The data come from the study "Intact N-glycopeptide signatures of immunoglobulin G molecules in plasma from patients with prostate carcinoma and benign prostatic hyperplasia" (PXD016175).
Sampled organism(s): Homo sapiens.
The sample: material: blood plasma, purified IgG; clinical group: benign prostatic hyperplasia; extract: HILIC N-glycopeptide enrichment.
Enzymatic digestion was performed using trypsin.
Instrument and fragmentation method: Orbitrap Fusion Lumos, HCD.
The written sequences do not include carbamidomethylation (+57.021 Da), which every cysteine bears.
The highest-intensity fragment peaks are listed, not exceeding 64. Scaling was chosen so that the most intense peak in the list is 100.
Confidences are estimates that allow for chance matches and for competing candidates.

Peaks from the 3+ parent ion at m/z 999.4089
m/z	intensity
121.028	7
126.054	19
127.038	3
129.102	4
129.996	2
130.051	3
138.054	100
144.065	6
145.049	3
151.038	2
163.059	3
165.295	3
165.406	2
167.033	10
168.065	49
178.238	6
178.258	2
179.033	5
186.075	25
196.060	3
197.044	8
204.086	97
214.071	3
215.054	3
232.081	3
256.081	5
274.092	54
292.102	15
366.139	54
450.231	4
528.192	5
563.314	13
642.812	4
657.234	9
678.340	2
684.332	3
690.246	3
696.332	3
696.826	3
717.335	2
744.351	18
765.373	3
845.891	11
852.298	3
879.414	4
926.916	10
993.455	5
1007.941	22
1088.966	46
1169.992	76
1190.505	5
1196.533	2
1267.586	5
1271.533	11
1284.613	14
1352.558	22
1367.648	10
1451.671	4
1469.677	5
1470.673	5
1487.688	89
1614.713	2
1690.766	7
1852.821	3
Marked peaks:
- oxonium HexNAc fragment, 138.054
- oxonium HexNAc fragment, 144.065
- oxonium HexNAc-2H2O, 168.065
- oxonium HexNAc-H2O, 186.075
- oxonium HexNAc, 204.086
- oxonium NeuAc-H2O, 274.092
- oxonium NeuAc, 292.102
- oxonium HexHexNAc, 366.139
- y4, 450.231
- oxonium Hex2HexNAc, 528.192
- y5, 563.314
- Y0++, 642.812
- oxonium HexHexNAcNeuAc, 657.234
- y6, 678.340
- Y1++, 744.351
- y7, 765.373
- Y2++, 845.891
- y8, 879.414
- Y3++, 926.916
- y9, 993.455
- Y4++, 1007.941
- Y5++, 1088.966
- Y0, 1284.613
- Y1, 1487.688
- Y2, 1690.766
- Y3, 1852.821
Putative IDs:
#1 YKN[Glycan:HexNAc3Hex5NeuAc1]NSDISSTR with an M+1 precursor | 0.90
Molecular formula: C117H191N21O69 | Calculated mass: 2994.2082 Da | Species: Homo sapiens